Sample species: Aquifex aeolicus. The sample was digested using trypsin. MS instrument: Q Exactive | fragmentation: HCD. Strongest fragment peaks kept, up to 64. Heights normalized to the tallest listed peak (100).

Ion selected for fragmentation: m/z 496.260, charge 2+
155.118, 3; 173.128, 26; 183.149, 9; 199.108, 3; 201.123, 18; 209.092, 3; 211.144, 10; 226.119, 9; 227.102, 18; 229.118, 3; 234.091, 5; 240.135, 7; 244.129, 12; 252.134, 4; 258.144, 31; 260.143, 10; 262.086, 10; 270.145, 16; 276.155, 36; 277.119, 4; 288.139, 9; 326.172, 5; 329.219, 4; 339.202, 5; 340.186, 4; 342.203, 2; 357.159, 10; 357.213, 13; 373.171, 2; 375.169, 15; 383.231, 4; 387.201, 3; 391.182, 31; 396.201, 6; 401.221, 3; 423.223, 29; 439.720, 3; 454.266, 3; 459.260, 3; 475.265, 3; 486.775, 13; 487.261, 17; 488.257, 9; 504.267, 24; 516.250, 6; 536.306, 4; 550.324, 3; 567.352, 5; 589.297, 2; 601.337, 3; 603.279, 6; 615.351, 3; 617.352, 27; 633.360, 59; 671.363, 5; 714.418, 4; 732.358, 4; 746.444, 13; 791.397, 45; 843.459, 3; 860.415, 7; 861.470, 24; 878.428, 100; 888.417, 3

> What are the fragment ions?
276.155  y2
391.182  y3
504.267  y4
617.352  y5
791.397  y6
396.201  y6++
878.428  y7
439.720  y7++
201.123  b2
375.169  b3
488.257  b4
601.337  b5
258.144  y2-H2O
373.171  y3-H2O
860.415  y7-H2O
357.159  b3-H2O
173.128  a2
229.118  internal ID
234.091  internal SC(pam)-CO
260.143  internal C(pam)L-CO
262.086  internal SC(pam)
288.139  internal C(pam)L
342.203  internal LID
401.221  internal C(pam)LI
516.250  internal C(pam)LID

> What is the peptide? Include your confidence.
ISC(pam)LIDEK - very likely, 90%

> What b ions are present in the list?
b2, b3, b4 and b5.